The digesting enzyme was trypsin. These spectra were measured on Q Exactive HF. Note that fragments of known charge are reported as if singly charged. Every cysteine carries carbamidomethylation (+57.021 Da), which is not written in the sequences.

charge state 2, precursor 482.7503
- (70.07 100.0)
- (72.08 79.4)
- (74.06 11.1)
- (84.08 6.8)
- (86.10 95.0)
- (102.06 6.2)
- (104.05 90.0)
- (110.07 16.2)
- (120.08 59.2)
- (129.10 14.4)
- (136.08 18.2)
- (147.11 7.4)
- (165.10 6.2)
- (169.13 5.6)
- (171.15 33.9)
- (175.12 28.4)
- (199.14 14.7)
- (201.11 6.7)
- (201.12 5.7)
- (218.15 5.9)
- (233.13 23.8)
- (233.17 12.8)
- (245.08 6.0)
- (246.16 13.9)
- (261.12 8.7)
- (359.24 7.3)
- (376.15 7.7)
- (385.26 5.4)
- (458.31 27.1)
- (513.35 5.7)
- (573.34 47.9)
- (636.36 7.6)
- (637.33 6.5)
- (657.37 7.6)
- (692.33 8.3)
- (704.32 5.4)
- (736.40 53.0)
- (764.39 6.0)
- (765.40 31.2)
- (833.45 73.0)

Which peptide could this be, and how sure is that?
MPYDVLAR, probability 99%

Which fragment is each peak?
P immonium	70.07
L/I immonium	86.10
M immonium	104.05
V immonium	72.08
y7	833.45
y6	736.40
y5	573.34
y1	175.12
y4	458.31
int PY-CO	233.13
Y immonium	136.08
y2	246.16
int PY	261.12
int PYD	376.15
y3	359.24
a2	201.11

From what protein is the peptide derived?
GMP synthase [glutamine-hydrolyzing] (guaA, A0ABY3Z181), residues 491 to 498.

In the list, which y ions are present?
y1, y2, y3, y4, y5, y6 and y7.

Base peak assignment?
Peak at m/z 70.07, assigned P immonium: the immonium ion of proline.

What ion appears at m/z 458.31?
mz=458.31; ion=y4; description=the last 4 residues (VLAR), charge 1+